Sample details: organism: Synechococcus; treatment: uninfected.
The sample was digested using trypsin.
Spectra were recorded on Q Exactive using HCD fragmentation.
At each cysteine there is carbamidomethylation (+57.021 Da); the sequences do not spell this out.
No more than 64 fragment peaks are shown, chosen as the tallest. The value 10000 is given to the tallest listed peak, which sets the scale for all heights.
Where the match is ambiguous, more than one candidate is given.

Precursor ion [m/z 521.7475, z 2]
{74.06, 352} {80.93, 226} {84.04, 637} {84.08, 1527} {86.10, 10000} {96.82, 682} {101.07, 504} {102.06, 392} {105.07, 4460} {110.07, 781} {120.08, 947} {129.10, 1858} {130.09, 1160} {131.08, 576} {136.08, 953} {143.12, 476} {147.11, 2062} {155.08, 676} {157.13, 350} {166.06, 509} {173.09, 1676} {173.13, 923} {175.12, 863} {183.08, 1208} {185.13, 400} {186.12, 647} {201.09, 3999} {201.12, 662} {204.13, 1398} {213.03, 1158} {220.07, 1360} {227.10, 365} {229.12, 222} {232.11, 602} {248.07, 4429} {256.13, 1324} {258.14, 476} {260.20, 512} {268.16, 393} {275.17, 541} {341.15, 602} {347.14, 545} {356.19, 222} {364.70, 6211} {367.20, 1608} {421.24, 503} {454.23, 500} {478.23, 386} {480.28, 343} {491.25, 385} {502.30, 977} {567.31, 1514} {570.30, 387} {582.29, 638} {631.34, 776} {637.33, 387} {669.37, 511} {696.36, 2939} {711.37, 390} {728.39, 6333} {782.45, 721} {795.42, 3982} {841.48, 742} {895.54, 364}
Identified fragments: y1 +K = 147.11, y2 +G = 204.13, y3 +Y = 367.20, y4 +L = 480.28, y5 +S = 567.31, y6 +E = 696.36, y7 +V = 795.42, y8(2+) +C = 478.23, b2 +SC = 248.07, b3 +V = 347.14, y1-H2O = 129.10, y1-NH3 = 130.09, y2-H2O = 186.12, a2 = 220.07, E-H2O immonium = 84.04, K-NH3 immonium = 84.08, L/I immonium = 86.10, E immonium = 102.06, Y immonium = 136.08
Likeliest peptide: SCVESLYGK (confidence 0.99)
Modifications: only the fixed ones; Explained intensity: 45%; Bond coverage: 8 of 8; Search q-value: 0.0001; Measured neutral mass: 1041.480 Da
Likely also present: EALPENLQK, charge 2, m/z 521.28; its peaks: b2 = 201.09, y2 = 275.17, y4 = 502.30, y5 = 631.34, y6 = 728.39, y7 = 841.48